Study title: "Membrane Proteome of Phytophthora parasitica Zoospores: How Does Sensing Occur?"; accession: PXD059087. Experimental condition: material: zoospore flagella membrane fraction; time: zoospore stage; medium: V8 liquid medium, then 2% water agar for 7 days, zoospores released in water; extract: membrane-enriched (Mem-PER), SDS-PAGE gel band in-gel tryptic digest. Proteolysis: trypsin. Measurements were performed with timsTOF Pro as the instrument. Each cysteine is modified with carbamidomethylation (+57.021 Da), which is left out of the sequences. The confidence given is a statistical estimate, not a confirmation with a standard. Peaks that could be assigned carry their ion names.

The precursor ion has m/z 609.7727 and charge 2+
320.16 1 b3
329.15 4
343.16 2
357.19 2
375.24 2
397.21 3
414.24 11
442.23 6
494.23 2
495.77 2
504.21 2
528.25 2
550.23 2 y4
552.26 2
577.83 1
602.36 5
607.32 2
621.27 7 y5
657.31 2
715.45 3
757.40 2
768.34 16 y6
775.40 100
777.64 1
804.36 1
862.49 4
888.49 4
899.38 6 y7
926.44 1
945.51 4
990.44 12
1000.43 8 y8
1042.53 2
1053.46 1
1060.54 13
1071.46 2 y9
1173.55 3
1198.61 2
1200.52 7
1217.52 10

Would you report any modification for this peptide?
None.

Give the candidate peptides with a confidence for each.
FATMFAEMDR [0.99]
Looks chimeric with: GVDGIPALDMTK, 2+, precursor 608.82. Ions: 329.15 b4, 442.23 b5, 775.40 y7, 888.49 y8, 945.51 y9, 1060.54 y10